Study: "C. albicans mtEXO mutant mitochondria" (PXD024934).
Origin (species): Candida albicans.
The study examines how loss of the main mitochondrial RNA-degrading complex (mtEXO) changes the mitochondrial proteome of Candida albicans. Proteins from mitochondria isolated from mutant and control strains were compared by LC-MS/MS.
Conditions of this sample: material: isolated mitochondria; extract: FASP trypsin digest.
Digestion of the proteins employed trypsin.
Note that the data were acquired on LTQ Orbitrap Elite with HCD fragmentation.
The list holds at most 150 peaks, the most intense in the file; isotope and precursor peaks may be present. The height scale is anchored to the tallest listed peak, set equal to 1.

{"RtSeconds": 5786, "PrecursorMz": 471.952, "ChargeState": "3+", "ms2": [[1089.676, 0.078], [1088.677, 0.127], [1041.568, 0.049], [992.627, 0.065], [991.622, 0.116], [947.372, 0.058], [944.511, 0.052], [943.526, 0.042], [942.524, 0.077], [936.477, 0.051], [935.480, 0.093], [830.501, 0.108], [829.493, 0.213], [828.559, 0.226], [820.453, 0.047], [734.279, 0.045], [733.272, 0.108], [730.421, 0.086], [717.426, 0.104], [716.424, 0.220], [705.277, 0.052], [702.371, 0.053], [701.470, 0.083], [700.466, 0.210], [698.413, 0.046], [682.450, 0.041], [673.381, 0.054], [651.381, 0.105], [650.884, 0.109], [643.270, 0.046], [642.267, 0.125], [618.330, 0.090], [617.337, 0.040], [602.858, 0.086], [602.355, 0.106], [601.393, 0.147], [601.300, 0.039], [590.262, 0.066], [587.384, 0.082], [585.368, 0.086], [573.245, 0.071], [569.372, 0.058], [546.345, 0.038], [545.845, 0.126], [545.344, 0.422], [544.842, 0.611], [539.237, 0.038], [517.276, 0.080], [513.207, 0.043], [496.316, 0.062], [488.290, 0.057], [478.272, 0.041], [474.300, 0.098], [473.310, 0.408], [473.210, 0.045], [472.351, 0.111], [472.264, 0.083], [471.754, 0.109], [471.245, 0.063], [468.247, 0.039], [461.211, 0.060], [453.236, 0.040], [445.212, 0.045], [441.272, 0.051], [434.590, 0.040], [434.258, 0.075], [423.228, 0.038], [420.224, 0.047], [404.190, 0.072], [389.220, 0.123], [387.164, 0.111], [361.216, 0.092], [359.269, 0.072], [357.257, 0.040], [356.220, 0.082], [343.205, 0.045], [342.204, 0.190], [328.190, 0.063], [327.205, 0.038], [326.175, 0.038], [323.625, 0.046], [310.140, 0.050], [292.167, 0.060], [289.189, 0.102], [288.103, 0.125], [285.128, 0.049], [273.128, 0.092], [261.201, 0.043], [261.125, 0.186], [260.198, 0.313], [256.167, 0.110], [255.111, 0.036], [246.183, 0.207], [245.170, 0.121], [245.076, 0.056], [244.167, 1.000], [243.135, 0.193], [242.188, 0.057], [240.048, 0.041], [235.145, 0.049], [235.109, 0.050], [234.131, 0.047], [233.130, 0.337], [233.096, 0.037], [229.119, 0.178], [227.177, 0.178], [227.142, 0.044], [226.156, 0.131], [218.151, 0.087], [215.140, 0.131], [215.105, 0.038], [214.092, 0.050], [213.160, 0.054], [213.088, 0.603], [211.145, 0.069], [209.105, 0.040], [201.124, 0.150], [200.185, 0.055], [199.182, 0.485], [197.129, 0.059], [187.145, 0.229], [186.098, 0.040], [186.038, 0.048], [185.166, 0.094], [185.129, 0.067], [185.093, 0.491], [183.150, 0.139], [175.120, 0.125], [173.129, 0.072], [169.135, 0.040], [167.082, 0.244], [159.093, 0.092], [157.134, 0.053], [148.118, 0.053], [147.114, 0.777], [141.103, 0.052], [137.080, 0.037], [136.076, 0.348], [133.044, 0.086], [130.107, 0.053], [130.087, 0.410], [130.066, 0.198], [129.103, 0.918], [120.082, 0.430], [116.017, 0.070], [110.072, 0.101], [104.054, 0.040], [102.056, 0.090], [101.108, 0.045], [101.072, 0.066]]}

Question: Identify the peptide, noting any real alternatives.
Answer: IPDPYKVELVLK
Estimated confidence: confident, 99%
Next best: none close

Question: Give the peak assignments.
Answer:
mz,ion
147.11,y1
260.20,y2
359.27,y3
601.39,y5
700.47,y6
828.56,y7
991.62,y8
496.32,y8²⁺
1088.68,y9
544.84,y9²⁺
602.36,y10²⁺
650.88,y11²⁺
434.26,y11³⁺
211.15,b2
326.18,b3
423.23,b4
129.10,y1-H2O
130.09,y1-NH3
242.19,y2-H2O
682.45,y6-H2O
183.15,a2
310.14,PDP internal
342.20,VEL internal
389.22,PYK internal
441.27,VELV internal
488.29,PYKV internal
601.30,PDPYK internal
617.34,PYKVE internal
730.42,PYKVEL internal
101.11,Imm-K
102.06,Imm-E
136.08,Imm-Y
130.11,y1-H2O+i
137.08,Imm-Y+i
148.12,y1+i
261.20,y2+i
343.21,VEL internal+i
434.59,y11³⁺+i
545.34,y9²⁺+i
545.85,y9²⁺+2i
546.35,y9²⁺+3i
602.86,y10²⁺+i
651.38,y11²⁺+i
701.47,y6+i
992.63,y8+i
1089.68,y9+i
Apparently also in the isolation window: DRDWC[Carbamidomethyl]VDLIPK [z=3] - y2 244.17, b3 387.16, b4 573.25, y5 585.37, b5 733.27, b7 947.37